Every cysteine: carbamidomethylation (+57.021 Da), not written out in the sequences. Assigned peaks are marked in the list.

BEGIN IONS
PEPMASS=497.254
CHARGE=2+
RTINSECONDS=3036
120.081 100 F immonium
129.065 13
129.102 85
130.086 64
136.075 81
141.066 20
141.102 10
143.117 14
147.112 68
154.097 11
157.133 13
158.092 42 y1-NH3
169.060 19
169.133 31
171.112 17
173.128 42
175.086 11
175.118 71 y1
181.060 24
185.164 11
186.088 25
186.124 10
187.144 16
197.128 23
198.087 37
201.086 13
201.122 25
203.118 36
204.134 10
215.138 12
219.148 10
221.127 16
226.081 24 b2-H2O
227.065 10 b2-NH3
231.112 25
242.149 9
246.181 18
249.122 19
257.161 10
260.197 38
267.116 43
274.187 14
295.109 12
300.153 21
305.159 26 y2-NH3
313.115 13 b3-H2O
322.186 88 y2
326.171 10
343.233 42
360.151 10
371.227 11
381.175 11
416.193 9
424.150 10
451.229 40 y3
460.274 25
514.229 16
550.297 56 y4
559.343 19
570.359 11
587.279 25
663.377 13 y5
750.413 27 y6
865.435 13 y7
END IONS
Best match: QDSLVEFR
Assignment confidence: confident, 99%
Also possible: none
Formula: C43H68N12O15
Matched intensity: 31%
Cleavages seen: 7 of 7
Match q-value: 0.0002
Observed mass: 992.493 Da
Order taken from the database: none

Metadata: Species listed for the study: Candida albicans and Proteus mirabilis HI4320. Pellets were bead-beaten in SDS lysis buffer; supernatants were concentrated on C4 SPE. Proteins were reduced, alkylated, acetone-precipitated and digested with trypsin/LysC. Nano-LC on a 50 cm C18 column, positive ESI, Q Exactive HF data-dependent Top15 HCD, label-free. Experimental condition: strain: HI4320; medium: KBM cell culture medium; treatment: none (unconditioned medium); time: 5 h. The digest was prepared with trypsin. What were the spectra measured on? Q Exactive HF.